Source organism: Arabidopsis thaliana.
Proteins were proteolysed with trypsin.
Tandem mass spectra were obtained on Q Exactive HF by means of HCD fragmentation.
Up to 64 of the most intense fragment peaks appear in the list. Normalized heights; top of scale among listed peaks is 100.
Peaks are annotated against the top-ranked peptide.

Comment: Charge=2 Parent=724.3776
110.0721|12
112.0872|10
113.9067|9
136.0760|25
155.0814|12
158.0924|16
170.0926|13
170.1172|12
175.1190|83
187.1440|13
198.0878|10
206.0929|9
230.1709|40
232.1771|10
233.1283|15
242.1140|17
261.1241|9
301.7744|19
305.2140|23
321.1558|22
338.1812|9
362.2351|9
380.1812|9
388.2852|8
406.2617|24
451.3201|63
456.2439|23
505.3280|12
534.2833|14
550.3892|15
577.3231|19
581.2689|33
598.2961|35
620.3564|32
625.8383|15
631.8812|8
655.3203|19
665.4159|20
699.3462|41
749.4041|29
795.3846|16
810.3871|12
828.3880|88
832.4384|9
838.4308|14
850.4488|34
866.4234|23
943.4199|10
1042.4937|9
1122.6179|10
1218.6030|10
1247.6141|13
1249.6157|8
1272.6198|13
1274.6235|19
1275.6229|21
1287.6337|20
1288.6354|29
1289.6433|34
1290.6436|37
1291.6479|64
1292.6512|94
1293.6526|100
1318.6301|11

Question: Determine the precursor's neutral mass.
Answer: By the relation M = (m/z − 1.00728) × 2, M is 1446.741 Da.

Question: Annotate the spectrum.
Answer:
y1: 175.1190
y2: 338.1812
y4: 598.2961
y5: 699.3462
y6: 828.3880
y7: 943.4199
y8: 1042.4937
b1: 406.2617
b2: 505.3280
b3: 620.3564
b4: 749.4041
b5: 850.4488
y1-17: 158.0924
y2-17: 321.1558
y4-17: 581.2689
y6-18: 810.3871
b5-18: 832.4384
Imm-R-17: 112.0872
Imm-Y: 136.0760
intact tag: 305.2140

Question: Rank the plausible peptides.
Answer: (tmtpro)-TVDETPYYR
Match probability: 90%

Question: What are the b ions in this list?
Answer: b1, b2, b3, b4 and b5.

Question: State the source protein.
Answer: Nuclear pore complex protein GP210 (GB210, F4KHD8), residues 1902 to 1910; number of other genes with the same peptide: 3.